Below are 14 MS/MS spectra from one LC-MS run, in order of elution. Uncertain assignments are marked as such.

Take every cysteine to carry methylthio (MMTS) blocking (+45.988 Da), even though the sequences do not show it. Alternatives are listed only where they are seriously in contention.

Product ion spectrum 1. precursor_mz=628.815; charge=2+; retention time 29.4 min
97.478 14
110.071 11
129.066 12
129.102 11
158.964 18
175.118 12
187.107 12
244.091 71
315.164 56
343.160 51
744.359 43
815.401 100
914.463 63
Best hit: GADVVATTNSHGK (0.90)
Cleavages seen: 5 of 12 | Taxon: Saccharomyces cerevisiae
Matched peaks: 110.071 = Imm-H, 129.066 = b2, 129.102 = y1-H2O, 187.107 = y2-NH3, 244.091 = b3, 315.164 = a4, 343.160 = b4, 744.359 = y7, 815.401 = y8, 914.463 = y9

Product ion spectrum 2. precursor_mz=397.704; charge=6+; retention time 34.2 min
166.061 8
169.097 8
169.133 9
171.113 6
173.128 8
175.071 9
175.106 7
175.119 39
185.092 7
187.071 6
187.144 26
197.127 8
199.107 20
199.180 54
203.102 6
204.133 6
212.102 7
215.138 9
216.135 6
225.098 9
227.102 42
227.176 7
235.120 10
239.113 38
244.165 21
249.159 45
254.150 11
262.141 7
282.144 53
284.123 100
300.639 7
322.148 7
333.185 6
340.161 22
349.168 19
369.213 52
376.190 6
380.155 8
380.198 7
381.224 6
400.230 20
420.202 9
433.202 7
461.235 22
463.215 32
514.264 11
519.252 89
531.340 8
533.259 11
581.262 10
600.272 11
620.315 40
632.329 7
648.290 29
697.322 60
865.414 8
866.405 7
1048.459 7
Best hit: IITTHTPHSSKEPSPAPHSNDK (0.90)
Cleavages seen: 7 of 21 | Taxon: Saccharomyces cerevisiae
Matched peaks: 199.180 = a2, 227.176 = b2, 262.141 = y2, 282.144 = int. PSP, 300.639 = y5²⁺, 340.161 = y6-H2O²⁺, 349.168 = y6²⁺, 376.190 = y3, 463.215 = y4, 581.262 = y11-NH3²⁺, 600.272 = y5, 697.322 = y6, 865.414 = y8

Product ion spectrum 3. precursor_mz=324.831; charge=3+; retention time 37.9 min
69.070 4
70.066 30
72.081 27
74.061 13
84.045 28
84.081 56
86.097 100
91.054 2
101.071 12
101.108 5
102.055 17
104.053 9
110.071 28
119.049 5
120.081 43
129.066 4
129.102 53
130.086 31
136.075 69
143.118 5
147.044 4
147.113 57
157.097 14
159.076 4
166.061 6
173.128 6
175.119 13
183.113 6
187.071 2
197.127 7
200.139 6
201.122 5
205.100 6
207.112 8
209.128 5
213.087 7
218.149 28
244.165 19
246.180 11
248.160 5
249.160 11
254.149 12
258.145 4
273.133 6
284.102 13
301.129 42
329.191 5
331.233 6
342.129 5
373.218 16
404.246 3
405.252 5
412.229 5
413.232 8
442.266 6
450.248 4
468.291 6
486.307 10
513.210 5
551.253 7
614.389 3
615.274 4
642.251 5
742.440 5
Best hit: YHPDELAK (0.99)
Cleavages seen: 5 of 7 | Taxon: Saccharomyces cerevisiae
Matched peaks: 70.066 = Imm-P, 74.061 = y1²⁺, 84.045 = Imm-E-H2O, 84.081 = Imm-K-NH3, 86.097 = Imm-L/I, 101.108 = Imm-K, 102.055 = Imm-E, 110.071 = Imm-H, 129.102 = y1-H2O, 130.086 = y1-NH3, 136.075 = Imm-Y, 147.113 = y1, 200.139 = y2-H2O, 201.122 = y2-NH3, 213.087 = int. PD, 218.149 = y2, 273.133 = a2, 301.129 = b2, 331.233 = y3, 342.129 = int. PDE, 442.266 = y4-H2O, 513.210 = b4, 642.251 = b5

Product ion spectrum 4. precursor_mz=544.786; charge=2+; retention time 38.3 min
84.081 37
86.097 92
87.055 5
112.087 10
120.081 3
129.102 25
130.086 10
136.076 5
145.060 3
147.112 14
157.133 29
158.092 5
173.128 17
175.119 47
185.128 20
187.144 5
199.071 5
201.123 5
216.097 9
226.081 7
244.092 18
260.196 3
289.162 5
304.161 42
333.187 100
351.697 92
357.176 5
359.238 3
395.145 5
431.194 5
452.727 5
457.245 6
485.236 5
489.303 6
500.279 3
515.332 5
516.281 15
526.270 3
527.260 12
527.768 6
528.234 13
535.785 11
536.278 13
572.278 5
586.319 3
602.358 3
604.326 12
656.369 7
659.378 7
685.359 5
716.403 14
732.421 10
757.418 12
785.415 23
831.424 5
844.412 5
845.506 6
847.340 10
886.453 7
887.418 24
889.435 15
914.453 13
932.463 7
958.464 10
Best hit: LASDLREER (0.99)
Cleavages seen: 5 of 8 | Taxon: Saccharomyces cerevisiae
Matched peaks: 86.097 = Imm-L/I, 112.087 = Imm-R-NH3, 157.133 = a2, 158.092 = y1-NH3, 175.119 = y1, 185.128 = b2, 304.161 = y2, 351.697 = y5²⁺, 452.727 = y7²⁺, 535.785 = prec-H2O²⁺, 536.278 = prec-NH3²⁺, 572.278 = y4-NH3, 656.369 = b6, 685.359 = y5-NH3, 757.418 = a7, 785.415 = b7, 887.418 = y7-NH3, 914.453 = b8, 958.464 = y8-NH3

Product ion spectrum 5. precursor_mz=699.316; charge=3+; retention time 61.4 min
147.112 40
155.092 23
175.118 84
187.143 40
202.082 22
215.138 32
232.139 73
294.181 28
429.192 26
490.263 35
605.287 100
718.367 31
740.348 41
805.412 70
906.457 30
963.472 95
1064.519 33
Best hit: HQYNSNNSSTGTSLDSLDR (0.99)
Cleavages seen: 9 of 18 | Taxon: Saccharomyces cerevisiae
Matched peaks: 175.118 = y1, 202.082 = int. NS, 429.192 = b3, 490.263 = y4, 605.287 = y5, 718.367 = y6, 805.412 = y7, 906.457 = y8, 963.472 = y9, 1064.519 = y10

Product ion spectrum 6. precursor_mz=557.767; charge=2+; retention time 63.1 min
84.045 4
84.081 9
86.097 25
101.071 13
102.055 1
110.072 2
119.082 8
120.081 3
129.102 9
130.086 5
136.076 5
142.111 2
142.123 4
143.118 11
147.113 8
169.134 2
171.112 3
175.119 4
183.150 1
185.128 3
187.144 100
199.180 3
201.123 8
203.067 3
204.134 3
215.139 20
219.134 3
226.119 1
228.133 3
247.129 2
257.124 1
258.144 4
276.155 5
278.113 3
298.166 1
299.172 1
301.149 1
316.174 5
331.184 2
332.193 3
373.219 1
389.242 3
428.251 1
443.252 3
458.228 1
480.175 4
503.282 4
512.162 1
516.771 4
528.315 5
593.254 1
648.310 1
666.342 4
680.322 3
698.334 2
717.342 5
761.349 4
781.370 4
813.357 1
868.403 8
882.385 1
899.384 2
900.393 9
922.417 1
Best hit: TIRSM[Oxidation]ESM[Oxidation]K (0.75)
Matched peaks: 84.045 = Imm-E-H2O, 84.081 = Imm-K-NH3, 86.097 = Imm-L/I, 102.055 = Imm-E, 129.102 = y1-H2O, 130.086 = y1-NH3, 147.113 = y1, 187.144 = a2, 215.139 = b2, 882.385 = y7-H2O, 900.393 = y7

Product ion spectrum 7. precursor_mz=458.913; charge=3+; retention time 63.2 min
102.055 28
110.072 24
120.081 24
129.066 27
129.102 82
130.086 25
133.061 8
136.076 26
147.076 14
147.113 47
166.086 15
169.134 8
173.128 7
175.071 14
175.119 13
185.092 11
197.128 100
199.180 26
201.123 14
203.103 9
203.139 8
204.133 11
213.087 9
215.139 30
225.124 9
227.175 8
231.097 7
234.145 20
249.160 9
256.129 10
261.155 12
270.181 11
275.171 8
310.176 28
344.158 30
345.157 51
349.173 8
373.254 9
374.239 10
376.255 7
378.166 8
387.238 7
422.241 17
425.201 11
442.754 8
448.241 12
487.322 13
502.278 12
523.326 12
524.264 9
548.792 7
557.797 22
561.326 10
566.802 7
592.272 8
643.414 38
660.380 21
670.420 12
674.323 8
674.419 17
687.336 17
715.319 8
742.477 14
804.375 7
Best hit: EIETEIHFTKK (0.99)
Cleavages seen: 7 of 10 | Taxon: Saccharomyces cerevisiae
Matched peaks: 102.055 = a1, 110.072 = Imm-H, 120.081 = Imm-F, 129.102 = y1-H2O, 130.086 = y1-NH3, 147.113 = y1, 215.139 = a2, 225.124 = b2-H2O, 376.255 = y3, 387.238 = y6²⁺, 442.754 = y7-H2O²⁺, 502.278 = y8²⁺, 523.326 = y4, 557.797 = y9-H2O²⁺, 566.802 = y9²⁺, 660.380 = y5

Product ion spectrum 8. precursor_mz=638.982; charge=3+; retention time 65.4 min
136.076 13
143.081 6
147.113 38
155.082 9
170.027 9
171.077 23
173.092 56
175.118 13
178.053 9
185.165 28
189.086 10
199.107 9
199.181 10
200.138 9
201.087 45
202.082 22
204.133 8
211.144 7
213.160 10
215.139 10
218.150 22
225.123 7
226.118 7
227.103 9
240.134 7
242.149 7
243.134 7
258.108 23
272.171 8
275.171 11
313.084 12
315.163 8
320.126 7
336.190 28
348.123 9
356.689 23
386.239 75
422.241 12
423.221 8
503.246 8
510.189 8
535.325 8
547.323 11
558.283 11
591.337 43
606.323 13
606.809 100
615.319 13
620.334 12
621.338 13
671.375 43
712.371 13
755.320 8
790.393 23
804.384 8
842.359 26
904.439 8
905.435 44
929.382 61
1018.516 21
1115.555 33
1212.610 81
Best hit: AESTSNIPPLDGEEKEAK (0.90)
Cleavages seen: 6 of 17 | Taxon: Saccharomyces cerevisiae
Matched peaks: 147.113 = y1, 173.092 = a2, 200.138 = y2-H2O, 201.087 = b2, 218.150 = y2, 422.241 = int. NIPP, 423.221 = int. PPLD, 558.283 = y10²⁺, 606.809 = y11²⁺, 790.393 = y7, 1115.555 = y10, 1212.610 = y11

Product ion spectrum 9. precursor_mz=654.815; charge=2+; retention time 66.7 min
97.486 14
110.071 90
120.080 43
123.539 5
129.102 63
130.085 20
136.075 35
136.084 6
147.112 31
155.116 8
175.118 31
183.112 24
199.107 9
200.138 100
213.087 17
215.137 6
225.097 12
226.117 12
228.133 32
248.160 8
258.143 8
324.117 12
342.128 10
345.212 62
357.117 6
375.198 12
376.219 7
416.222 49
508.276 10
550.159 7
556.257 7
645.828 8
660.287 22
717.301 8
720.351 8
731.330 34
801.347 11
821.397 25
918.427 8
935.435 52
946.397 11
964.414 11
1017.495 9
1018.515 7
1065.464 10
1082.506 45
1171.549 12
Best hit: HSNDSIFYPTK (0.99)
Cleavages seen: 6 of 10 | Taxon: Saccharomyces cerevisiae
Matched peaks: 110.071 = Imm-H, 120.080 = Imm-F, 129.102 = y1-H2O, 130.085 = y1-NH3, 136.075 = Imm-Y, 147.112 = y1, 225.097 = b2, 248.160 = y2, 345.212 = y3, 508.276 = y4, 801.347 = b7, 946.397 = b8-H2O, 964.414 = b8, 1171.549 = y10

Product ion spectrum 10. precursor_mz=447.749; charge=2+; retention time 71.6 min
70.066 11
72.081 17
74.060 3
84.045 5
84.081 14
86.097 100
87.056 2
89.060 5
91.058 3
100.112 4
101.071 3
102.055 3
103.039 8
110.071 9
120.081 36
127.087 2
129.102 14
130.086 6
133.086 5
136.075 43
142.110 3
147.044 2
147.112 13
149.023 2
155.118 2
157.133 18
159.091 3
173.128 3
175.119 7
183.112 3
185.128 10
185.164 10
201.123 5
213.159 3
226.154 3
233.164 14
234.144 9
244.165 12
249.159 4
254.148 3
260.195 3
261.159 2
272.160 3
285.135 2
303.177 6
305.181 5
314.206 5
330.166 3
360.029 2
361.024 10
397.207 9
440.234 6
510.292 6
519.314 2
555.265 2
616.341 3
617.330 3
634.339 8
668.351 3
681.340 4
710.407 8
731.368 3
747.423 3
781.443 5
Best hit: FLDTIASK (0.99)
Cleavages seen: 6 of 7 | Taxon: Saccharomyces cerevisiae
Matched peaks: 74.060 = Imm-T, 84.081 = Imm-K-NH3, 86.097 = Imm-L/I, 120.081 = Imm-F, 129.102 = y1-H2O, 130.086 = y1-NH3, 147.112 = y1, 201.123 = y4-NH3²⁺, 233.164 = a2, 234.144 = y2, 254.148 = int. IAS-H2O, 261.159 = b2, 272.160 = int. IAS, 305.181 = y3, 330.166 = int. LDT, 519.314 = y5, 634.339 = y6, 747.423 = y7

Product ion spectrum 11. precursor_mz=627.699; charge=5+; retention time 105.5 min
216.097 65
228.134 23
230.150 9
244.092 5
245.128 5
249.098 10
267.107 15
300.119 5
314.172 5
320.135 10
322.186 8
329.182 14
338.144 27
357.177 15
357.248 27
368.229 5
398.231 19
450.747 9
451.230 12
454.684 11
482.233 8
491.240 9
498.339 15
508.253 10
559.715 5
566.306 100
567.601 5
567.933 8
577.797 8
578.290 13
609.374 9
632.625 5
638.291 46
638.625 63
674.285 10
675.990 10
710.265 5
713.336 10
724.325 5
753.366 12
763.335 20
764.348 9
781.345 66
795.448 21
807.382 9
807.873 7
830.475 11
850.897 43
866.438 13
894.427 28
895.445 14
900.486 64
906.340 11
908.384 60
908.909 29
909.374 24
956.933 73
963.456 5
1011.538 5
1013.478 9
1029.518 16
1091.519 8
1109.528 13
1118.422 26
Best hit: EHAIGTDGLSQLPDSSTERDDDTKPFFR (0.99)
Cleavages seen: 16 of 27 | Taxon: Saccharomyces cerevisiae
Matched peaks: 216.097 = int. SQ, 230.150 = int. TK, 245.128 = int. PF, 249.098 = b2-H2O, 267.107 = b2, 300.119 = int. PDS, 320.135 = b3-H2O, 322.186 = y2, 329.182 = int. LSQ, 338.144 = b3, 398.231 = y6²⁺, 451.230 = b4, 482.233 = b10-H2O²⁺, 491.240 = b10²⁺, 508.253 = b5, 566.306 = y4, 567.601 = y14³⁺, 567.933 = y14³⁺ iso1, 638.291 = y16³⁺, 638.625 = y16³⁺ iso1, 675.990 = y17³⁺, 713.336 = y11²⁺, 724.325 = b7, 763.335 = b8-H2O, 781.345 = b8, 795.448 = y6, 807.382 = y13²⁺, 850.897 = y14²⁺, 866.438 = a9, 894.427 = b9, 956.933 = y16²⁺, 963.456 = b10-H2O, 1013.478 = y17²⁺, 1091.519 = b11-H2O, 1109.528 = b11

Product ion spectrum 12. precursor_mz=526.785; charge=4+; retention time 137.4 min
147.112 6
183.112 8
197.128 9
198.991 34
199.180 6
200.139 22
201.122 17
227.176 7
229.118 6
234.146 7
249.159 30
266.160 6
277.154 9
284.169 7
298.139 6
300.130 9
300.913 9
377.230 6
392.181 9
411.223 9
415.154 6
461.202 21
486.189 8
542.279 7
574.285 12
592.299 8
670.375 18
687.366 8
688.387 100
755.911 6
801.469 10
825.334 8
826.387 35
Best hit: YIDLSILADGNQIPLGHHK (0.90)
Cleavages seen: 7 of 18 | Taxon: Saccharomyces cerevisiae
Matched peaks: 147.112 = y1, 183.112 = int. LS-H2O, 199.180 = int. IL-CO, 201.122 = int. LS, 227.176 = int. IL, 229.118 = int. ID, 249.159 = a2, 266.160 = y2-H2O, 277.154 = b2, 284.169 = y2, 300.130 = int. GNQ, 392.181 = b3, 415.154 = int. DGNQ, 542.279 = int. PLGHH, 574.285 = b5-H2O, 592.299 = b5, 687.366 = b6-H2O, 688.387 = y6, 801.469 = y7

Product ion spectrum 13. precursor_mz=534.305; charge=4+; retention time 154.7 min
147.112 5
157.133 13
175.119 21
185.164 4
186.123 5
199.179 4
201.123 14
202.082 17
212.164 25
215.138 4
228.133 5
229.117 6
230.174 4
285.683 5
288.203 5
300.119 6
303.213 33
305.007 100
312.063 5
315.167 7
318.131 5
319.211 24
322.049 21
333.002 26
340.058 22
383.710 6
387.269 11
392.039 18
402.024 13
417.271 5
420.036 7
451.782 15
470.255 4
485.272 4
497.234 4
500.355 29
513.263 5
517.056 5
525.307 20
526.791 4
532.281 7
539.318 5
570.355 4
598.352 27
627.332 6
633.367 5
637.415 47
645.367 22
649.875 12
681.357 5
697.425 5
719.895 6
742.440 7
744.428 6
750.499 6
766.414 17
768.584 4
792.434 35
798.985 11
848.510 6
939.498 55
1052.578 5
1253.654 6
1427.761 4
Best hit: IKENIVALSNLFFLNDKR (0.99)
Cleavages seen: 11 of 17 | Taxon: Saccharomyces cerevisiae
Matched peaks: 175.119 = y1, 303.213 = y2, 315.167 = int. LSN, 470.255 = y7²⁺, 485.272 = b4, 526.791 = y8²⁺, 532.281 = y4, 570.355 = a5, 598.352 = b5, 627.332 = y10²⁺, 645.367 = y5, 697.425 = b6, 792.434 = y6, 939.498 = y7, 1052.578 = y8, 1253.654 = y10

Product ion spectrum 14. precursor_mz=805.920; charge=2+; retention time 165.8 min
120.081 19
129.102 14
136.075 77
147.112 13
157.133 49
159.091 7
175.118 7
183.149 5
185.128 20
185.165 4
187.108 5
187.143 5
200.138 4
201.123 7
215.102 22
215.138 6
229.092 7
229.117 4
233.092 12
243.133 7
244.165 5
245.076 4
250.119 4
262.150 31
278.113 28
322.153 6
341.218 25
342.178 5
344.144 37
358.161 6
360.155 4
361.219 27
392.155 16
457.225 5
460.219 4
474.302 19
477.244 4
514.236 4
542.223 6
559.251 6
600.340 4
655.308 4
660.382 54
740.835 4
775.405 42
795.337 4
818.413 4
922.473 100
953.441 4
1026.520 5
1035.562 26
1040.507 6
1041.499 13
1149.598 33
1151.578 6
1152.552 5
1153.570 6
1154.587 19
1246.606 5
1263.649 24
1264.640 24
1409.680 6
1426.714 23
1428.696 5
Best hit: AIYNNLFDWIVSR (0.99)
Cleavages seen: 11 of 12 | Taxon: Saccharomyces cerevisiae
Matched peaks: 120.081 = Imm-F, 136.075 = Imm-Y, 157.133 = a2, 159.091 = Imm-W, 175.118 = y1, 185.128 = b2, 187.108 = int. VS, 229.092 = int. NN, 250.119 = int. YN-CO, 262.150 = y2, 278.113 = int. YN, 342.178 = int. NNL, 361.219 = y3, 392.155 = int. YNN, 474.302 = y4, 559.251 = b5-NH3, 660.382 = y5, 775.405 = y6, 818.413 = b7-H2O, 922.473 = y7, 1035.562 = y8, 1149.598 = y9, 1246.606 = y10-NH3, 1263.649 = y10, 1409.680 = y11-NH3, 1426.714 = y11

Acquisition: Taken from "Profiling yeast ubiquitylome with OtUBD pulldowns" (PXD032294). The sample derives from Saccharomyces cerevisiae. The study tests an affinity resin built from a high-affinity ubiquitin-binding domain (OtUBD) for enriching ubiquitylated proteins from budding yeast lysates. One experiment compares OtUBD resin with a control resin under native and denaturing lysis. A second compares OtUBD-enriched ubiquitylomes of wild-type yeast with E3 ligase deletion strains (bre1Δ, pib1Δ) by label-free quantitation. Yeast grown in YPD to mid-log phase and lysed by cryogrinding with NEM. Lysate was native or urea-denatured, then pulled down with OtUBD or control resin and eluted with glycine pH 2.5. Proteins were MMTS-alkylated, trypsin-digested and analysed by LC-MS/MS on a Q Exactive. Cleavage enzyme: trypsin. Acquired on Q Exactive.